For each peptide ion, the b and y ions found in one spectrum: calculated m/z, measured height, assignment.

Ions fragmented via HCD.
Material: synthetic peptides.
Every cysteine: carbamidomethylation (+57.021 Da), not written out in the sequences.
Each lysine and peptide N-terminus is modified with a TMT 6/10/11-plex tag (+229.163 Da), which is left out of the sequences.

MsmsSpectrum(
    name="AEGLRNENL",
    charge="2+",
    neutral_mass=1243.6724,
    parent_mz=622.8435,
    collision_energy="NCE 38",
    mz=[132.102, 246.145, 301.207, 378.732, 430.250, 435.753, 487.271, 500.275, 557.296, 600.355, 645.331, 756.457, 758.416, 815.437, 944.480, 999.542],
    int=[6, 20, 43, 53, 60, 29, 53, 91, 64, 100, 9, 6, 6, 55, 34, 5],
    label=["y1", "y2", "b1", "b5^2+", "b2", "b6^2+", "b3", "b7^2+", "b8^2+", "b4", "y5", "b5", "y6", "y7", "y8", "b7"]
)

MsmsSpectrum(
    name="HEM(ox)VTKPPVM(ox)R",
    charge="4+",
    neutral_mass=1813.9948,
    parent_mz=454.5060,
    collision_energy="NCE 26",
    mz=[175.119, 184.118, 248.639, 308.168, 322.154, 367.229, 371.691, 391.572, 400.899, 422.215, 433.249, 440.584, 483.598, 486.797, 496.272, 498.623, 518.276, 537.321, 586.855, 600.844, 615.328, 643.307, 660.372, 724.894, 742.376],
    int=[13, 7, 28, 42, 87, 50, 25, 3, 100, 13, 11, 3, 4, 37, 23, 3, 21, 80, 62, 46, 81, 12, 13, 3, 3],
    label=["y1", "b1^2+", "b2^2+", "y5^2+", "y2", "b1", "b4^2+", "y8^3+", "b6^3+", "b5^2+", "b7^3+", "y9^3+", "y10^3+", "y6^2+", "b2", "b9^3+", "y4", "y7^2+", "y8^2+", "b6^2+", "y5", "b3", "y9^2+", "y10^2+", "b4"]
)

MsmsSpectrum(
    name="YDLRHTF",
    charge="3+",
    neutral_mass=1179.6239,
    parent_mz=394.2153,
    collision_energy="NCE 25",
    mz=[166.086, 267.134, 337.193, 389.226, 393.234, 457.756, 508.260, 560.294, 777.446],
    int=[14, 12, 70, 17, 3, 24, 100, 2, 3],
    label=["y1", "y2", "y5^2+", "b4^2+", "b1", "b5^2+", "b2", "y4", "b4"]
)

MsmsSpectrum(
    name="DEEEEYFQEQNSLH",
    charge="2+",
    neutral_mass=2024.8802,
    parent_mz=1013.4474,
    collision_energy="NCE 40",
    mz=[156.077, 269.161, 345.197, 356.193, 470.236, 474.240, 603.282, 732.325, 861.368, 1024.431, 1171.499, 1299.558, 1428.600],
    int=[100, 11, 22, 2, 2, 13, 18, 29, 73, 39, 16, 7, 3],
    label=["y1", "y2", "b1", "y3", "y4", "b2", "b3", "b4", "b5", "b6", "b7", "b8", "b9"]
)

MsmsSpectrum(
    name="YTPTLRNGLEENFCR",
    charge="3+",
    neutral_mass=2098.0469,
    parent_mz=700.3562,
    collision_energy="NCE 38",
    mz=[175.119, 335.150, 393.234, 481.287, 482.218, 494.281, 538.309, 566.819, 596.261, 623.361, 647.802, 687.883, 692.382, 725.304, 752.404, 803.394, 805.466, 809.425, 853.918, 854.346, 882.960, 962.975, 967.430, 1024.452, 1138.495],
    int=[100, 21, 57, 21, 8, 76, 11, 12, 43, 19, 7, 41, 67, 46, 55, 28, 19, 89, 16, 43, 18, 25, 13, 27, 33],
    label=["y1", "y2", "b1", "b6^2+", "y3", "b2", "b7^2+", "b8^2+", "y4", "b9^2+", "y10^2+", "b10^2+", "b4", "y5", "b11^2+", "y13^2+", "b5", "b12^2+", "y14^2+", "y6", "b13^2+", "b14^2+", "y7", "y8", "y9"]
)

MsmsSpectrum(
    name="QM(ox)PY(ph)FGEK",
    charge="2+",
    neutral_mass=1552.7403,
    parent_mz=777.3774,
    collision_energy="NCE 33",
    mz=[358.229, 376.276, 505.264, 525.249, 562.340, 598.767, 709.408, 952.438, 992.415, 1049.491, 1178.479, 1196.526],
    int=[100, 44, 70, 6, 18, 3, 13, 4, 2, 87, 10, 11],
    label=["b1", "y1", "b2", "y6^2+", "y3", "y7^2+", "y4", "y5", "b5", "y6", "b7", "y7"]
)

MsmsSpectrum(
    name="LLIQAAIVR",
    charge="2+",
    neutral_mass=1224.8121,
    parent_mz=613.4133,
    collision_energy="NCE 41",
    mz=[175.119, 274.187, 343.254, 387.271, 456.338, 458.309, 529.346, 569.422, 657.404, 697.481, 768.518, 770.488, 839.555, 883.572, 952.639],
    int=[100, 12, 87, 6, 71, 8, 15, 56, 24, 54, 55, 31, 65, 46, 11],
    label=["y1", "y2", "b1", "y3", "b2", "y4", "y5", "b3", "y6", "b4", "b5", "y7", "b6", "y8", "b7"]
)

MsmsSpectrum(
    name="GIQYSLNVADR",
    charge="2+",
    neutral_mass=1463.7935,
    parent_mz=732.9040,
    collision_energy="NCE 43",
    mz=[175.119, 287.192, 290.146, 361.183, 400.276, 460.251, 528.334, 574.294, 687.378, 691.398, 774.410, 778.430, 891.514, 937.474, 1005.557, 1065.532, 1104.625],
    int=[100, 49, 6, 8, 36, 8, 55, 5, 7, 26, 9, 38, 12, 9, 20, 8, 2],
    label=["y1", "b1", "y2", "y3", "b2", "y4", "b3", "y5", "y6", "b4", "y7", "b5", "b6", "y8", "b7", "y9", "b8"]
)

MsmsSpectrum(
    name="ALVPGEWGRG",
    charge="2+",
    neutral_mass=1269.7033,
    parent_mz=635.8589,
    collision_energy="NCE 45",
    mz=[232.140, 289.162, 301.207, 414.291, 475.241, 513.360, 604.284, 661.305, 667.434, 758.358, 796.477, 857.426, 970.510],
    int=[5, 7, 95, 100, 36, 60, 2, 6, 9, 40, 11, 55, 9],
    label=["y2", "y3", "b1", "b2", "y4", "b3", "y5", "y6", "b5", "y7", "b6", "y8", "y9"]
)

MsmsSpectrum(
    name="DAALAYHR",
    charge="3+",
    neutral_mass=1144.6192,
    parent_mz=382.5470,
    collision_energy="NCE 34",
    mz=[156.593, 175.119, 238.124, 273.643, 312.178, 330.185, 345.197, 416.234, 475.241, 486.261, 487.271, 546.278, 600.355, 659.362, 671.393],
    int=[4, 45, 9, 8, 25, 2, 15, 49, 44, 4, 100, 54, 31, 9, 9],
    label=["y2^2+", "y1", "y3^2+", "y4^2+", "y2", "y5^2+", "b1", "b2", "y3", "b7^2+", "b3", "y4", "b4", "y5", "b5"]
)

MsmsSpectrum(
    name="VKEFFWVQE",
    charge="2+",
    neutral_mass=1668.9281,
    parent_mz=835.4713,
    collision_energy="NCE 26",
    mz=[276.119, 329.239, 375.187, 481.807, 555.342, 561.267, 648.381, 686.497, 697.915, 708.335, 761.945, 815.539, 962.608, 1109.676, 1295.755, 1341.704, 1394.824],
    int=[24, 5, 9, 6, 21, 4, 61, 3, 100, 1, 79, 4, 4, 7, 6, 1, 7],
    label=["y2", "b1", "y3", "b4^2+", "b5^2+", "y4", "b6^2+", "b2", "b7^2+", "y5", "b8^2+", "b3", "b4", "b5", "b6", "y8", "b7"]
)

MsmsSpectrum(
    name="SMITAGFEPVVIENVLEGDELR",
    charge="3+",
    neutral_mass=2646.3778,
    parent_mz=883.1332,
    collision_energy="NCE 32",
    mz=[175.119, 288.203, 417.246, 561.327, 589.294, 662.374, 718.337, 733.412, 790.433, 791.428, 831.421, 937.501, 1066.544, 1173.575, 1262.665, 1286.659, 1361.734, 1385.727, 1581.848],
    int=[11, 12, 13, 12, 32, 18, 14, 18, 39, 18, 39, 17, 100, 29, 17, 17, 15, 15, 15],
    label=["y1", "y2", "y3", "b3", "y5", "b4", "y6", "b5", "b6", "y14^2+", "y7", "b7", "b8", "y10", "b10", "y11", "b11", "y12", "y14"]
)